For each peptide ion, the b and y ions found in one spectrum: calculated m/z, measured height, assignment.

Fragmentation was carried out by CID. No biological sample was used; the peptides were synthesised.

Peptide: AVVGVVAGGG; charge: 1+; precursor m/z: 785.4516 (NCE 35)
```text
• 261.119 → 1 y4
• 327.203 → 19 b4
• 360.188 → 9 y5
• 426.271 → 52 b5
• 459.256 → 2 y6
• 516.278 → 14 y7
• 525.340 → 64 b6
• 596.377 → 100 b7
• 615.346 → 28 y8
• 653.398 → 96 b8
• 710.420 → 98 b9
• 714.414 → 1 y9
```

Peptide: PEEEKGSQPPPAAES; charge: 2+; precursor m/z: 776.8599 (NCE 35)
```text
• 356.145 → 2 b3
• 474.219 → 5 y5
• 485.188 → 4 b4
• 571.272 → 13 y6
• 613.283 → 6 b5
• 624.299 → 4 b12 2+
• 659.817 → 7 b13 2+
• 668.325 → 100 y7
• 670.304 → 2 b6
• 724.339 → 23 b14 2+
• 757.336 → 4 b7
• 796.384 → 1 y8
• 885.395 → 90 b8
• 940.437 → 3 y10
• 982.448 → 9 b9
• 1068.532 → 3 y11
• 1079.500 → 4 b10
• 1197.575 → 2 y12
• 1247.590 → 2 b12
• 1318.627 → 2 b13
• 1326.617 → 3 y13
```

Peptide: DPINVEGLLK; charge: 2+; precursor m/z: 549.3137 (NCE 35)
```text
• 213.087 → 7 b2
• 260.197 → 5 y2
• 326.171 → 21 b3
• 373.281 → 2 y3
• 430.302 → 15 y4
• 440.214 → 13 b4
• 443.274 → 15 y8 2+
• 491.800 → 25 y9 2+
• 539.282 → 16 b5
• 559.345 → 29 y5
• 658.413 → 33 y6
• 668.325 → 8 b6
• 725.346 → 1 b7
• 772.456 → 100 y7
• 838.430 → 6 b8
• 885.540 → 19 y8
• 951.515 → 7 b9
```

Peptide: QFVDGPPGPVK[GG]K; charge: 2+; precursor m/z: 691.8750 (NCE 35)
```text
• 276.134 → 9 b2
• 370.227 → 4 y6 2+
• 375.203 → 14 b3
• 389.251 → 35 y2
• 418.753 → 30 y7 2+
• 447.264 → 93 y8 2+
• 488.319 → 4 y3
• 490.230 → 32 b4
• 504.777 → 40 y9 2+
• 547.251 → 11 b5
• 554.311 → 20 y10 2+
• 585.372 → 26 y4
• 618.822 → 17 b11 2+
• 627.846 → 24 y11 2+
• 642.393 → 18 y5
• 644.304 → 4 b6
• 739.446 → 37 y6
• 741.357 → 2 b7
• 798.378 → 4 b8
• 836.499 → 62 y7
• 893.520 → 100 y8
• 895.431 → 4 b9
• 994.499 → 9 b10
• 1008.547 → 34 y9
• 1107.616 → 24 y10
• 1236.637 → 11 b11
```

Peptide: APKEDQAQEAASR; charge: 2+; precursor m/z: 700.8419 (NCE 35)
```text
• 262.151 → 3 y2
• 297.192 → 4 b3
• 333.188 → 4 y3
• 404.225 → 13 y4
• 426.235 → 6 b4
• 533.268 → 11 y5
• 534.751 → 2 b10 2+
• 541.262 → 16 b5
• 616.797 → 100 y11 2+
• 661.326 → 12 y6
• 665.323 → 47 y12 2+
• 669.320 → 9 b6
• 732.363 → 17 y7
• 740.357 → 5 b7
• 860.422 → 28 y8
• 868.416 → 6 b8
• 975.449 → 29 y9
• 997.458 → 8 b9
• 1068.496 → 3 b10
• 1104.492 → 29 y10
• 1139.533 → 5 b11
• 1226.565 → 2 b12
• 1232.587 → 7 y11
```

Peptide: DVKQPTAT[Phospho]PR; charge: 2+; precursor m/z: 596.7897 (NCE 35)
```text
• 175.119 → 2 y1
• 272.172 → 66 y2
• 343.198 → 12 b3
• 425.695 → 2 y7 2+
• 453.186 → 25 y3
• 471.256 → 47 b4
• 489.742 → 52 y8 2+
• 524.223 → 3 y4
• 539.276 → 75 y9 2+
• 568.309 → 1 b5
• 625.271 → 8 y5
• 669.357 → 1 b6
• 722.323 → 100 y6
• 740.394 → 4 b7
• 850.382 → 7 y7
• 921.408 → 5 b8
• 978.477 → 2 y8
```

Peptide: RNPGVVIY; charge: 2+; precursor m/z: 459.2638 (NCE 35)
```text
• 182.081 → 26 y1
• 213.116 → 3 b4 2+
• 271.151 → 6 b2
• 295.165 → 22 y2
• 312.185 → 16 b6 2+
• 368.204 → 2 b3
• 368.727 → 100 b7 2+
• 394.234 → 10 y3
• 524.294 → 15 b5
• 623.362 → 48 b6
• 647.376 → 6 y6
• 736.446 → 61 b7
```

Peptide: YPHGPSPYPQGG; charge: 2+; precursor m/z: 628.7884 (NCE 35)
```text
• 261.123 → 2 b2
• 358.172 → 44 y4
• 398.182 → 3 b3
• 450.206 → 1 b8 2+
• 455.204 → 2 b4
• 498.730 → 6 y10 2+
• 521.235 → 3 y5
• 547.257 → 5 y11 2+
• 552.257 → 2 b5
• 562.762 → 67 b10 2+
• 591.272 → 29 b11 2+
• 618.288 → 10 y6
• 639.289 → 14 b6
• 705.320 → 2 y7
• 736.341 → 4 b7
• 802.373 → 2 y8
• 859.394 → 7 y9
• 899.405 → 100 b8
• 996.453 → 3 y10
• 1124.516 → 1 b10
```

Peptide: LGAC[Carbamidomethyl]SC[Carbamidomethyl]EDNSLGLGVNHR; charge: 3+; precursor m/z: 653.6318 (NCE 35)
```text
• 242.150 → 5 b3
• 291.659 → 3 y5 2+
• 312.178 → 2 y2
• 348.201 → 3 y6 2+
• 376.712 → 5 y7 2+
• 402.181 → 6 b4
• 426.221 → 9 y3
• 433.254 → 3 y8 2+
• 476.770 → 3 y9 2+
• 489.213 → 2 b5
• 525.289 → 8 y4
• 533.791 → 10 y10 2+
• 582.311 → 44 y5
• 591.305 → 25 y11 2+
• 695.395 → 8 y6
• 735.841 → 31 y13 2+
• 752.416 → 30 y7
• 778.286 → 4 b7
• 779.357 → 100 y14 2+
• 859.373 → 40 y15 2+
• 865.500 → 5 y8
• 892.888 → 3 b17 2+
• 893.313 → 7 b8
• 894.891 → 33 y16 2+
• 923.402 → 61 y17 2+
• 1007.356 → 1 b9
• 1066.575 → 2 y10
• 1094.388 → 6 b10
• 1207.472 → 1 b11
• 1264.493 → 5 b12
```

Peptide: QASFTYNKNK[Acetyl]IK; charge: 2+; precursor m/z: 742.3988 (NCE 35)
```text
• 260.197 → 17 y2
• 287.135 → 3 b3
• 430.302 → 16 y3
• 434.203 → 5 b4
• 475.277 → 10 y7 2+
• 525.801 → 30 y8 2+
• 527.751 → 7 b9 2+
• 535.251 → 8 b5
• 544.345 → 43 y4
• 599.335 → 16 y9 2+
• 612.804 → 17 b10 2+
• 642.851 → 100 y10 2+
• 669.346 → 20 b11 2+
• 672.440 → 26 y5
• 678.370 → 41 y11 2+
• 698.314 → 20 b6
• 786.483 → 55 y6
• 812.357 → 4 b7
• 940.452 → 11 b8
• 949.547 → 71 y7
• 1050.594 → 70 y8
• 1054.495 → 13 b9
• 1197.663 → 25 y9
• 1224.601 → 16 b10
• 1284.695 → 39 y10
• 1337.685 → 34 b11
• 1355.732 → 4 y11
```

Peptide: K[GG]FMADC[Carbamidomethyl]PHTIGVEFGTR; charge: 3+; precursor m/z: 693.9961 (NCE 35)
```text
• 240.632 → 1 y4 2+
• 261.131 → 2 b3 2+
• 276.167 → 4 y2
• 305.153 → 2 y5 2+
• 333.188 → 5 y3
• 354.687 → 2 y6 2+
• 390.214 → 27 b2
• 439.740 → 1 y8 2+
• 480.257 → 19 y4
• 482.704 → 2 b7 2+
• 490.264 → 2 y9 2+
• 521.254 → 33 b3
• 551.234 → 18 b8 2+
• 558.793 → 58 y10 2+
• 592.291 → 21 b4
• 601.758 → 21 b9 2+
• 607.320 → 17 y11 2+
• 609.299 → 12 y5
• 658.300 → 28 b10 2+
• 686.810 → 3 b11 2+
• 687.335 → 11 y12 2+
• 707.318 → 18 b5
• 708.367 → 13 y6
• 736.345 → 9 b12 2+
• 744.849 → 26 y13 2+
• 765.389 → 42 y7
• 780.367 → 40 y14 2+
• 800.866 → 8 b13 2+
• 845.887 → 100 y15 2+
• 867.349 → 8 b6
• 874.400 → 4 b14 2+
• 878.473 → 26 y8
• 902.911 → 3 b15 2+
• 919.422 → 36 y16 2+
• 953.435 → 3 b16 2+
• 964.402 → 1 b7
• 979.521 → 24 y9
• 1116.580 → 2 y10
• 1213.632 → 6 y11
```